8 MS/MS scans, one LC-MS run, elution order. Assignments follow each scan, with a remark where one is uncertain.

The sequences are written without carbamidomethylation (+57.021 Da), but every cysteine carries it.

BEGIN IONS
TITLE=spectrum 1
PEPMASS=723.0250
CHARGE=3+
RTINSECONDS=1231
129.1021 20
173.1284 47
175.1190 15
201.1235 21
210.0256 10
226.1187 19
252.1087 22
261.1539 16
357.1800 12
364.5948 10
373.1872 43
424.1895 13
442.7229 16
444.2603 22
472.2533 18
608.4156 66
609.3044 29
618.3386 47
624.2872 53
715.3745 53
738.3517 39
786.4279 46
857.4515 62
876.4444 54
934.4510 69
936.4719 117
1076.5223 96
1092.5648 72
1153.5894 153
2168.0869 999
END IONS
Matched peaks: none
Rank 1: no peptide assigned

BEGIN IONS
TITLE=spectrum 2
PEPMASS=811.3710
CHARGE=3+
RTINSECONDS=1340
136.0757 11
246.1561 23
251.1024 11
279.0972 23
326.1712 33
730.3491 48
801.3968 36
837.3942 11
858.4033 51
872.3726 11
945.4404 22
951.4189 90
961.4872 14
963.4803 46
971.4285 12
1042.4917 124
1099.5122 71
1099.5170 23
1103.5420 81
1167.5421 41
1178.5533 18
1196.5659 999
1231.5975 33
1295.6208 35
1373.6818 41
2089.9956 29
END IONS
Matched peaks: none
Rank 1: none found

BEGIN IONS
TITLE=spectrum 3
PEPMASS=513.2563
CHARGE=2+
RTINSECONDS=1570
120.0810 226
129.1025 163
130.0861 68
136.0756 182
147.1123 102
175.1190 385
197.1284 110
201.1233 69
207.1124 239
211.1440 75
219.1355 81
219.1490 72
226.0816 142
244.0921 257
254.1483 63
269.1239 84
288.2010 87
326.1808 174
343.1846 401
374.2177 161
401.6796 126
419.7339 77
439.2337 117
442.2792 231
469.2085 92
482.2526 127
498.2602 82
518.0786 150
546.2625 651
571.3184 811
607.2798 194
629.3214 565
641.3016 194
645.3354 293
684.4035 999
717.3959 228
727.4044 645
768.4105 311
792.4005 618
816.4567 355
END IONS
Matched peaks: none
Rank 1: no reliable match

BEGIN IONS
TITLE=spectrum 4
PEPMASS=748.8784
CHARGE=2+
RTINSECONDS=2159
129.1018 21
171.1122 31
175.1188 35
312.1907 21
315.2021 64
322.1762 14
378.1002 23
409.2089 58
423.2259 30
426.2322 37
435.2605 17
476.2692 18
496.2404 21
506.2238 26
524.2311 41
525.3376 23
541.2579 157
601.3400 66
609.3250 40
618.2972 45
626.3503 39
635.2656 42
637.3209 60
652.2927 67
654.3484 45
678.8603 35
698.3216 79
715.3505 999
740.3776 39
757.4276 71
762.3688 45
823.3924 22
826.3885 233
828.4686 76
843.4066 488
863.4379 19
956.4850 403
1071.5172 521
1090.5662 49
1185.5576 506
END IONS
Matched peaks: none
Rank 1: unassigned

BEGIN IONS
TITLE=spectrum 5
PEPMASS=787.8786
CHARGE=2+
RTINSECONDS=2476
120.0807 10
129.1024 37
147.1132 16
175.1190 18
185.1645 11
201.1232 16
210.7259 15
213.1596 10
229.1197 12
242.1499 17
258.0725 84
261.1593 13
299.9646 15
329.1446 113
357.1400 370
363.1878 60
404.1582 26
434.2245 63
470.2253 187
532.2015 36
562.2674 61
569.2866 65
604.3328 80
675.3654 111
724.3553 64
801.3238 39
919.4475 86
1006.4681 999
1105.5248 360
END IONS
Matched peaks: none
Rank 1: none found

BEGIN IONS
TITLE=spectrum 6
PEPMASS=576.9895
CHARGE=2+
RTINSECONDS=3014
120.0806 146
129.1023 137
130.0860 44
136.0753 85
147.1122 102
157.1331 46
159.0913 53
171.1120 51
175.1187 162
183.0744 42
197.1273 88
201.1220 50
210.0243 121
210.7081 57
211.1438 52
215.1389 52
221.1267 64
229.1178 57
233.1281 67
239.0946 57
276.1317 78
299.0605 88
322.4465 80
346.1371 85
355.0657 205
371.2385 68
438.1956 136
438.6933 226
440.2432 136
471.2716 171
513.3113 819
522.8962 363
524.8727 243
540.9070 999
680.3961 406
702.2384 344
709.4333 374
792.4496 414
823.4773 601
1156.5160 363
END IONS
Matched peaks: none
Rank 1: no confident match

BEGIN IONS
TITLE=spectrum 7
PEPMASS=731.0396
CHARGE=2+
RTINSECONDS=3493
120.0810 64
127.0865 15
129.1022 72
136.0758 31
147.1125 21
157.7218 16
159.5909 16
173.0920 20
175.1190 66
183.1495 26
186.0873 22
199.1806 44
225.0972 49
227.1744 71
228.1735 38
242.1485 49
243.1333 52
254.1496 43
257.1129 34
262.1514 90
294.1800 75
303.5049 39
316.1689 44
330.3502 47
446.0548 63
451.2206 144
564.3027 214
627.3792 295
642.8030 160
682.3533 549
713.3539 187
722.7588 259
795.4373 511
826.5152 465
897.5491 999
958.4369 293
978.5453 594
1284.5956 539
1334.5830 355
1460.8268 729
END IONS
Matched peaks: none
Rank 1: no peptide assigned

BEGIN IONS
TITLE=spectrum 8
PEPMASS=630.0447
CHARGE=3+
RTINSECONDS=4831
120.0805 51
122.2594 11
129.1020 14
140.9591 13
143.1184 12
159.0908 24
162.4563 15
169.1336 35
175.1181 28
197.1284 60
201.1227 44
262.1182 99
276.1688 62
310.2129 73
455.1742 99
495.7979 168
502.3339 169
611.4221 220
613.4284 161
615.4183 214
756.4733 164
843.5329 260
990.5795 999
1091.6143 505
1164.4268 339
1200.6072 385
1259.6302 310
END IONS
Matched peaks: none
Rank 1: unidentified

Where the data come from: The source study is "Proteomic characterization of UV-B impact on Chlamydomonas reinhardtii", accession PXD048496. Sample origin: Chlamydomonas reinhardtii. The sample: material: cells, membrane-enriched pellet; treatment: UV-B; time: 16 h; medium: High Salt Medium. The protease used was trypsin. Instrument used: Q Exactive HF.